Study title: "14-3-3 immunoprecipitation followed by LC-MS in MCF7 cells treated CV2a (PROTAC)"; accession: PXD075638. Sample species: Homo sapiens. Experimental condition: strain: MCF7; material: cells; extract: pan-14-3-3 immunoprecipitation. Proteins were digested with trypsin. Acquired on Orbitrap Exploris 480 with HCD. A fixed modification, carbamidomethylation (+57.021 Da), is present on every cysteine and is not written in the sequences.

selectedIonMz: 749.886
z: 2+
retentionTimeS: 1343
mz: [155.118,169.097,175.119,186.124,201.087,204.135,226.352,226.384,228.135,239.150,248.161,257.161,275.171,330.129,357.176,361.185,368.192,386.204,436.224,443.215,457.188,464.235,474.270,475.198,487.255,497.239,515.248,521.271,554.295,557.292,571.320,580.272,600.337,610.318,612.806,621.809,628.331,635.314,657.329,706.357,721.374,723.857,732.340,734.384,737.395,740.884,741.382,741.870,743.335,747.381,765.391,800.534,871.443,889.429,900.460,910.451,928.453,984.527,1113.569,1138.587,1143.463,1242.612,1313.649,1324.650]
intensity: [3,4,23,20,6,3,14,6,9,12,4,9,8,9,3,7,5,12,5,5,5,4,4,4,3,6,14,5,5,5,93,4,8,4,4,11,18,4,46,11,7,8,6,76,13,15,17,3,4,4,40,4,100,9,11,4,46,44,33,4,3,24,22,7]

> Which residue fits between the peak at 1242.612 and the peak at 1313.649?
Between the peaks lies a gap of 71.037, matching alanine (A), for which the residue mass is 71.037.

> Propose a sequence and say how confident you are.
* GKAEELHYPLGER (99%)

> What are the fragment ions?
- 871.443: y(7)
- 571.320: y(5)
- 734.384: y(6)
- 928.453: b(8)
- 657.329: y(11)²⁺
- 984.527: y(8)
- 765.391: b(7)
- 1113.569: y(9)
- 1242.612: y(10)
- 175.119: y(1)
- 1313.649: y(11)
- 186.124: b(2)
- 628.331: b(6)
- 741.382: precursor-H2O²⁺ iso1
- 740.884: precursor-H2O²⁺
- 515.248: b(5)
- 737.395: a(7)
- 386.204: b(4)
- 239.150: b(3)-H2O
- 621.809: y(10)²⁺
- 900.460: a(8)
- 257.161: b(3)
- 330.129: int. AEE
- 600.337: a(6)
- 361.185: y(3)
- 1324.650: b(12)
- 721.374: y(12)²⁺
- 497.239: b(5)-H2O
- 201.087: int. AE
- 436.224: y(7)²⁺
- 368.192: b(4)-H2O
- 443.215: int. AEEL
- 554.295: y(5)-NH3
- 557.292: y(9)²⁺
- 1138.587: b(10)
- 747.381: b(7)-H2O
- 610.318: b(6)-H2O
- 612.806: y(10)-H2O²⁺
- 474.270: y(4)
- 169.097: b(2)-NH3
- 910.451: b(8)-H2O
- 487.255: a(5)

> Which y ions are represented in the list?
y1, y3, y4, y5, y6, y7, y8, y9, y10, y11 and y12.

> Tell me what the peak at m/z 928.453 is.
That peak, m/z 928.453, is b(8): the first 8 residues (GKAEELHY), charge 1+.

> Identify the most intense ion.
The peak at m/z 871.443 belongs to y(7), i.e. the last 7 residues (HYPLGER), charge 1+.